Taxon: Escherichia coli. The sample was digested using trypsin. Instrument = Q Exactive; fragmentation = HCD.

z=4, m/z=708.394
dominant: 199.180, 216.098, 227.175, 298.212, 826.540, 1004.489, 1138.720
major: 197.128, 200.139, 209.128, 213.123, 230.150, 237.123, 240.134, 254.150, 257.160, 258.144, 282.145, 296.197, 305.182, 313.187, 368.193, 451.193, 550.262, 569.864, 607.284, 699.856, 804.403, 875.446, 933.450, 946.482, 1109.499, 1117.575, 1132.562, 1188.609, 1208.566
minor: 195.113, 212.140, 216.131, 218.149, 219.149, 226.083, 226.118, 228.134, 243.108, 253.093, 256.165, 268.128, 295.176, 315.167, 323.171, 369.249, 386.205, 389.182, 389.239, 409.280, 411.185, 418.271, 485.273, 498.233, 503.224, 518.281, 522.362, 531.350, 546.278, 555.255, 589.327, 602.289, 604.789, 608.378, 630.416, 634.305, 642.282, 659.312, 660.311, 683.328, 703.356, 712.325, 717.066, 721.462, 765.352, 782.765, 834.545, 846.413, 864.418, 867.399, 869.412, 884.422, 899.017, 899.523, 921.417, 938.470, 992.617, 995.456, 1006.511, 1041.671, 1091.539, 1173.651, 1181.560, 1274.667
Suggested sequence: [+57.0215]-ISQVPTHDVGPYQNVPSKPVVILSAK (moderate, 70%)
What each peak is: 1138.720 -> y11; 826.540 -> y8; 1188.609 -> b11; 254.150 -> internal VGP; 313.187 -> internal PSK; 451.193 -> internal PTHD; 550.262 -> internal PTHDV; 569.864 -> y11^2+; 240.134 -> b2-H2O; 258.144 -> b2; 305.182 -> y3; 368.193 -> b3-H2O; 607.284 -> internal PTHDVG; 200.139 -> y2-H2O; 296.197 -> internal PVV; 230.150 -> a2; 418.271 -> y4; 608.378 -> internal PSKPVV; 315.167 -> internal SQV; 531.350 -> y5; 409.280 -> internal PVVI; 782.765 -> y22^3+; 899.523 -> y17^2+ isotope; 386.205 -> b3; 218.149 -> y2; 630.416 -> y6; 546.278 -> b10^2+; 485.273 -> b4; 295.176 -> internal PSK-H2O; 1173.651 -> y22^2+; 1041.671 -> y10; 1091.539 -> b10; 389.182 -> internal PYQ; 503.224 -> internal PYQN; 899.017 -> y17^2+; 522.362 -> internal PVVIL; 602.289 -> internal PYQNV